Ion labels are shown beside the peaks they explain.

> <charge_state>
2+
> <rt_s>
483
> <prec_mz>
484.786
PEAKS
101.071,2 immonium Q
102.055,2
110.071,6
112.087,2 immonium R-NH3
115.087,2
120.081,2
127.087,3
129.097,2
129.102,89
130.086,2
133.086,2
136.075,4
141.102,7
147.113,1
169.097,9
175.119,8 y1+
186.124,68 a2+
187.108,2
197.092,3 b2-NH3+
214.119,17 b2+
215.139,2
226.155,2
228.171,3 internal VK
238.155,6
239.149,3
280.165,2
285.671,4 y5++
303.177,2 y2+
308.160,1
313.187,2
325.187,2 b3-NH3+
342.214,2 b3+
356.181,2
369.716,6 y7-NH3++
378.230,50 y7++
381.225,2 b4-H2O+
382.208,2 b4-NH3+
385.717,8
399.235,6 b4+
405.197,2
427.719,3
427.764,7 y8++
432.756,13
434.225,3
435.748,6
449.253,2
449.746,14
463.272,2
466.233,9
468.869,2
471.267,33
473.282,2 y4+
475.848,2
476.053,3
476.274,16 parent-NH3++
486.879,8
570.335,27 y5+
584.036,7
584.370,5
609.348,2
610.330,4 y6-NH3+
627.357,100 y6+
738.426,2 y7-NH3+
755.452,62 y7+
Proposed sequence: NVKGPGLQR
ID confidence: 0.99
PTMs: none
Monoisotopic mass: 967.5563 Da
Intensity explained: 59%
Bonds covered: 7 of 8
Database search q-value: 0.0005
Protein: Dynamin-like GTPase OPA1, mitochondrial (OPA1, O60313)
Protein positions: 385-393
Protein's organism: Homo sapiens
Neutral mass: 967.557 Da

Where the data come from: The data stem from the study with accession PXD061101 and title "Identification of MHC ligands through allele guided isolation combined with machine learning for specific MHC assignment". Species of origin: Homo sapiens. Experimental condition: strain: LP-1; material: cell line MHC class I immunopeptides; extract: 35% acetonitrile C18 elution. Enzyme field: none; sample not digested. Fragmentation was carried out by HCD, with Q Exactive as the instrument.